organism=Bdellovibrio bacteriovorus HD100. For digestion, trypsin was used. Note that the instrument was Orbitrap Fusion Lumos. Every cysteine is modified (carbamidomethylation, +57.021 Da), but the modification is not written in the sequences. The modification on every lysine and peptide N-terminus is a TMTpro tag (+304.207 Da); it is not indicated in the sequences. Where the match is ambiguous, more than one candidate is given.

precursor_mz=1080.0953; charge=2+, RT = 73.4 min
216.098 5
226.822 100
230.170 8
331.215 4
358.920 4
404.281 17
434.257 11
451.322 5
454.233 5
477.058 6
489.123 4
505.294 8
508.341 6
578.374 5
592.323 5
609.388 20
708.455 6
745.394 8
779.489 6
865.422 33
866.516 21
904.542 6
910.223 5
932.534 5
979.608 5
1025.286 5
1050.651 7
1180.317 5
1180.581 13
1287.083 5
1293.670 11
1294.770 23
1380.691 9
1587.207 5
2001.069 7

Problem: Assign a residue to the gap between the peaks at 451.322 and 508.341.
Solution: Delta = 57.019; match: glycine (G) (residue mass 57.021).

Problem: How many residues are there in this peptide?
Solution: 16 residues long.

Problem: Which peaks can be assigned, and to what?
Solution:
* 865.422 = b6
* 1294.770 = y10
* 866.516 = y6
* 609.388 = y3
* 1180.581 = b9
* 434.257 = b1
* 1293.670 = b10
* 1380.691 = b11
* 505.294 = b2
* 1050.651 = y8
* 708.455 = y4
* 779.489 = y5
* 508.341 = y2
* 451.322 = y1
* 592.323 = b3
* 216.098 = internal ASG
* 979.608 = y7

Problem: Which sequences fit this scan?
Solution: EASGSEPFAISAVTGK, firm, 99%

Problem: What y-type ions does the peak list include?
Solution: y1, y2, y3, y4, y5, y6, y7, y8 and y10.